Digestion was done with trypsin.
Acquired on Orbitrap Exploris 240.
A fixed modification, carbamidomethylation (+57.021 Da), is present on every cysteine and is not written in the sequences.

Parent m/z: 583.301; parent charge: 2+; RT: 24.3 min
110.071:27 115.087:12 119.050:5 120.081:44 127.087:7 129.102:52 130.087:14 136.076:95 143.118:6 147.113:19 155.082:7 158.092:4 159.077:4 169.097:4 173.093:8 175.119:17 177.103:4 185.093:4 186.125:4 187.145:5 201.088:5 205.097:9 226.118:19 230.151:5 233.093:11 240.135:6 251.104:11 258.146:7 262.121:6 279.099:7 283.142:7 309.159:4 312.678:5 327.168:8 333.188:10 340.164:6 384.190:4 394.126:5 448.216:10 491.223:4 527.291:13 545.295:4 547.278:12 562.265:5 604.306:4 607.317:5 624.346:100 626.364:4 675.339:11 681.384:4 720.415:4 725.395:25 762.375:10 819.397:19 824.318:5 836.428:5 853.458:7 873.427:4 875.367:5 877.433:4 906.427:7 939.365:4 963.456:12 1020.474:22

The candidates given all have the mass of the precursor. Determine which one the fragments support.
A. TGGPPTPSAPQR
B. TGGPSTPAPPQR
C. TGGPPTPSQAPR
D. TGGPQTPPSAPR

Candidate D: TGGPQTPPSAPR. b and y ions matched in the spectrum: 3 for A, 4 for B, 3 for C and 7 for D.

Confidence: secure
Marked peaks: [(175.119, "y1 +R"), (527.291, "y5"), (624.346, "y6 +P"), (312.678, "y6^2+"), (725.395, "y7 +T"), (853.458, "y8 +Q"), (159.077, "b2 +TG"), (158.092, "y1-NH3"), (607.317, "y6-NH3"), (836.428, "y8-NH3"), (283.142, "internal GPQ"), (327.168, "internal PQT"), (340.164, "internal GGPQ"), (384.190, "internal GPQT")]